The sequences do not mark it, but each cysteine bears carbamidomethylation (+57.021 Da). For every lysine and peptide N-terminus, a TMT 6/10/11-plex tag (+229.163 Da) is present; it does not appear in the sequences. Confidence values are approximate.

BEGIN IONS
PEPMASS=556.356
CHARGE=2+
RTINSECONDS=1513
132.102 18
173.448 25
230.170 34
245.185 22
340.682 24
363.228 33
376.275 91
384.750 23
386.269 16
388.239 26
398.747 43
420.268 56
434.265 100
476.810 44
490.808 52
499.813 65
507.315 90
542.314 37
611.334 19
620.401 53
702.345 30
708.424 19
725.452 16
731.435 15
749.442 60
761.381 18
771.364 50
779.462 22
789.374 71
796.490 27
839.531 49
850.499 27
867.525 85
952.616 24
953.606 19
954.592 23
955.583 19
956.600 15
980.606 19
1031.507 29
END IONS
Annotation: 132.102 -> y1, 230.170 -> intact tag, 245.185 -> y2, 363.228 -> b4 2+, 386.269 -> b1, 398.747 -> b5 2+, 434.265 -> b6 2+, 490.808 -> b7 2+, 708.424 -> b4-NH3, 725.452 -> b4, 779.462 -> b5-NH3, 796.490 -> b5, 839.531 -> a6, 850.499 -> b6-NH3, 867.525 -> b6, 952.616 -> a7, 980.606 -> b7
Likeliest peptide: RPIEAALI [fairly high, 95%]
Explained intensity: 40%; Observed mass: 1110.697 Da; Order not fixed by the main ion series: P2-E4

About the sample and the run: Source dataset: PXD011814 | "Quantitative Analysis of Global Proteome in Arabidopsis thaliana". The sample derives from Arabidopsis thaliana. Sample conditions: material: seedling. Proteins were proteolysed with trypsin. MS2 spectra: HCD, acquired on Q Exactive.